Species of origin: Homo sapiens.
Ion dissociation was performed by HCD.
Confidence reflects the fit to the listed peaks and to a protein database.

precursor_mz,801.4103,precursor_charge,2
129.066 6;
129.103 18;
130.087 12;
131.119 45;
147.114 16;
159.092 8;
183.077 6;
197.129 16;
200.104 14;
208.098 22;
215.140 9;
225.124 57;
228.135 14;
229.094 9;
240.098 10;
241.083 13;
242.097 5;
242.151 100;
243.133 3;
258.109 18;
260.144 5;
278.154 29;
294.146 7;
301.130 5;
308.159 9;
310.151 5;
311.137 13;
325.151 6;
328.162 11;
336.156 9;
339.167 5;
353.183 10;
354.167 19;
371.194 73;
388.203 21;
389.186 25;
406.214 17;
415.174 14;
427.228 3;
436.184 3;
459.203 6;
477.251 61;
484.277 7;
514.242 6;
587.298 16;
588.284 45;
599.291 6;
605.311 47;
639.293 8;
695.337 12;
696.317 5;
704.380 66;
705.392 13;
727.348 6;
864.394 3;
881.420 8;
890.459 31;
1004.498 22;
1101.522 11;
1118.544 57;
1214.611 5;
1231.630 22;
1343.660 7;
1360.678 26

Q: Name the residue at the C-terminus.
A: K (lysine).

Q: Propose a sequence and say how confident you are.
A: LQEINNWVQAQMK (confidence 99%)

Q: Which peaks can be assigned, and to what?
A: [(129.103, "y1-H2O"), (130.087, "y1-NH3"), (147.114, "y1"), (159.092, "immonium W"), (200.104, "internal-QA"), (215.140, "internal-EI-CO"), (225.124, "b2-NH3"), (228.135, "internal-IN"), (229.094, "internal-NN"), (240.098, "internal-QE-H2O"), (242.151, "b2"), (243.133, "internal-EI"), (258.109, "internal-QE"), (260.144, "y2-H2O"), (278.154, "y2"), (301.130, "internal-NW"), (328.162, "internal-QAQ"), (353.183, "b3-H2O"), (354.167, "b3-NH3"), (371.194, "b3"), (388.203, "y3-H2O"), (389.186, "y3-NH3"), (406.214, "y3"), (415.174, "internal-NNW"), (459.203, "internal-QAQM"), (477.251, "y4"), (484.277, "b4"), (514.242, "internal-NNWV"), (588.284, "y5-NH3"), (605.311, "y5"), (695.337, "b6-NH3"), (704.380, "y6"), (881.420, "b7-NH3"), (890.459, "y7"), (1004.498, "y8"), (1101.522, "y9-NH3"), (1118.544, "y9"), (1214.611, "y10-NH3"), (1231.630, "y10"), (1360.678, "y11")]